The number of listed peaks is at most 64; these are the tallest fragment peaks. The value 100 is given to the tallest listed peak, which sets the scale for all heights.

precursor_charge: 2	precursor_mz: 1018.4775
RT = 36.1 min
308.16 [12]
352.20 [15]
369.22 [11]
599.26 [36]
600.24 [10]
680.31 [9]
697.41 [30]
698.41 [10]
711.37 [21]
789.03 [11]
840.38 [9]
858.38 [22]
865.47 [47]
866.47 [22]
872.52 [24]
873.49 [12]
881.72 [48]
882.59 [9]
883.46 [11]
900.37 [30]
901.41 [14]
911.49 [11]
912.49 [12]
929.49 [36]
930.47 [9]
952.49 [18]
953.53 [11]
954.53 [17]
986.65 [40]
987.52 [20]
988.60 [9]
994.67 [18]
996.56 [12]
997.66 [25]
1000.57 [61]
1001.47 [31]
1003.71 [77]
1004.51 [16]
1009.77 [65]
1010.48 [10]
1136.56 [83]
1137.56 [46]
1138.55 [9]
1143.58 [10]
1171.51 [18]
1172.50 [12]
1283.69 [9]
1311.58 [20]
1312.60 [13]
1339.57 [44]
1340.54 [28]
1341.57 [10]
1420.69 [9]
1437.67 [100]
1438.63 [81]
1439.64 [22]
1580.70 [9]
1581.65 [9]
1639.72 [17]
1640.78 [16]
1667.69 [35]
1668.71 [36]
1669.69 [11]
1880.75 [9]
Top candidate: C[+39.9949]MPARPGFPSSPAPGSSPPR
Reliability: 65%
Observed mass: 2034.940 Da
Peak labels:
369.22,y3
697.41,y7
865.47,y9
952.49,y10
1136.56,y12
1283.69,y13
1437.67,y15
881.72,y18²⁺
599.26,b5
900.37,b8
1171.51,b11
1339.57,b13
1580.70,b16
1667.69,b17
352.20,y3-NH3
680.31,y7-NH3
1420.69,y15-NH3
1311.58,a13
1639.72,a17
872.52,y18-H2O²⁺ or a8
1009.77,precursor-H2O²⁺
698.41,y7 13C
866.47,y9 13C
901.41,b8 13C
953.53,y10 13C
1137.56,y12 13C
1172.50,b11 13C
1340.54,b13 13C
1438.63,y15 13C
1581.65,b16 13C
1668.71,b17 13C

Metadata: Sample conditions: run type: standard; material: synthetic tryptic peptide pool. Which instrument and fragmentation? Orbitrap Fusion ETD and CID. Expect fragment mass errors of up to 0.5 m/z. Source: synthetic peptides.